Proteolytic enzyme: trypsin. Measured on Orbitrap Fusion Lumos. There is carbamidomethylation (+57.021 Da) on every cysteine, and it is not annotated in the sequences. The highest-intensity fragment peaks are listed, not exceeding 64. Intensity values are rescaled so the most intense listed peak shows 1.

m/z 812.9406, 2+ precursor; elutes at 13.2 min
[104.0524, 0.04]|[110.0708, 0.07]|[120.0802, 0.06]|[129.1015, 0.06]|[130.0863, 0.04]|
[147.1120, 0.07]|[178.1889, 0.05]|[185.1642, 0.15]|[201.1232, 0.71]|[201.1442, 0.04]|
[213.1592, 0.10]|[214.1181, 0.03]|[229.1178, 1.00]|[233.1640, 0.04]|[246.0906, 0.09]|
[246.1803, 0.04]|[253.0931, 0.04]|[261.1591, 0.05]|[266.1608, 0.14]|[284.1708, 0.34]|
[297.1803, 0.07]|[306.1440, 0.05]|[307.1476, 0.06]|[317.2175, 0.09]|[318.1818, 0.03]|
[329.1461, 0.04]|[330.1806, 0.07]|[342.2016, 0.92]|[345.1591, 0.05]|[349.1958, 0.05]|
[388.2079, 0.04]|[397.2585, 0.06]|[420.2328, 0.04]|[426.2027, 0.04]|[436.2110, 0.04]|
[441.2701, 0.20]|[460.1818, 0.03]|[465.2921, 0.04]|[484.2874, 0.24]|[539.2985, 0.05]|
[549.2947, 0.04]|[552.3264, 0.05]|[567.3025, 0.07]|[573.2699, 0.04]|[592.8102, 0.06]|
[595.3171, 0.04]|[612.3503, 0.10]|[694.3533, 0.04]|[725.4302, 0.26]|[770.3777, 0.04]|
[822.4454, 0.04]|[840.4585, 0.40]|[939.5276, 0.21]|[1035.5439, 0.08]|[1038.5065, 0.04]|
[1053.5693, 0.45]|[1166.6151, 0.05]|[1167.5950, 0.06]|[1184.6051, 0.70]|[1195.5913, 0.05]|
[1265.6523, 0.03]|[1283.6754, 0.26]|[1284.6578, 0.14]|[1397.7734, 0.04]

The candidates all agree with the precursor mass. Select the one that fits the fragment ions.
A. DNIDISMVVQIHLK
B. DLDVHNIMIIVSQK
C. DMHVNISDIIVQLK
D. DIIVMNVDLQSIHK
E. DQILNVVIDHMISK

(D)
Looking at matched b and y ions, we get 3 for A, 2 for B, 1 for C, 15 for D and 1 for E.

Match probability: 0.99
Identified fragments:
104.0524  imm. M
110.0708  imm. H
129.1015  y1-H2O
130.0863  y1-NH3
147.1120  y1
185.1642  internal IV-CO
201.1232  a2
213.1592  internal IV
214.1181  internal NV
229.1178  b2
246.0906  internal MN
266.1608  y2-H2O
284.1708  y2
329.1461  internal NVD
342.2016  b3
345.1591  internal VMN
397.2585  y3
441.2701  b4
484.2874  y4
592.8102  y10++
595.3171  y5-NH3
612.3503  y5
725.4302  y6
822.4454  y7-H2O
840.4585  y7
939.5276  y8
1035.5439  y9-H2O
1053.5693  y9
1167.5950  y10-NH3
1184.6051  y10
1265.6523  y11-H2O
1283.6754  y11